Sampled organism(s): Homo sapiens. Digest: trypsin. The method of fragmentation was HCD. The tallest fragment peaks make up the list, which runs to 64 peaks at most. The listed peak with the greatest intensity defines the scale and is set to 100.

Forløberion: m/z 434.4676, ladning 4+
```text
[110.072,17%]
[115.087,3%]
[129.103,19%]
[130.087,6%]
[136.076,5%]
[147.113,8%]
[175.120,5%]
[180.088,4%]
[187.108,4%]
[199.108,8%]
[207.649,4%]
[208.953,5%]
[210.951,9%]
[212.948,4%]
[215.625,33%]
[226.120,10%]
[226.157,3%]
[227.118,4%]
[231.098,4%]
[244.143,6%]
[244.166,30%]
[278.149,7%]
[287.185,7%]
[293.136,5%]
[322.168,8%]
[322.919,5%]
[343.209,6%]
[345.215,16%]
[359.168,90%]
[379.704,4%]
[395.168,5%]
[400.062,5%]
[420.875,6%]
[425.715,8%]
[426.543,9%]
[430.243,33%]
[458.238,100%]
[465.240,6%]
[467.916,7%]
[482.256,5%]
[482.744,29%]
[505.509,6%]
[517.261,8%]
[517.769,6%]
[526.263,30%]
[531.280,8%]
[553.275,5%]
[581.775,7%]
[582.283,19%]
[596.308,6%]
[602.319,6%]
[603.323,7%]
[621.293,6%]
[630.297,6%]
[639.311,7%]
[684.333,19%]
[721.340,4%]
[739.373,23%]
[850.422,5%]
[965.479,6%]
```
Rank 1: SRDVPESPQHAADTPK
Conf.: 99%
PTMs: none; Calculated monoisotopic mass: 1733.8333 Da; Error: +4.6 ppm; Matched intensity: 71%; Backbone bonds with an ion: 12 of 15; Source protein: Probable splicing factor YJU2B (YJU2B, P13994); Organism: Homo sapiens; Measured neutral mass: 1733.841 Da
Peak assignments: 110.072: immonium H, 129.103: y1-18, 130.087: y1-17, 147.113: y1, 180.088: b3^2+, 199.108: internal-TP, 226.120: internal-PQ, 226.157: y2-18, 227.118: b2-17, 244.143: b2, 244.166: y2, 278.149: b5^2+, 322.168: y9^3+, 345.215: y3, 359.168: b3, 395.168: internal-HAAD, 426.543: y12^3+, 430.243: a4, 458.238: b4, 482.744: y9^2+, 517.261: y10-18^2+, 526.263: y10^2+, 531.280: y5, 581.775: y11-18^2+, 602.319: y6, 639.311: y12^2+, 684.333: b6, 739.373: y7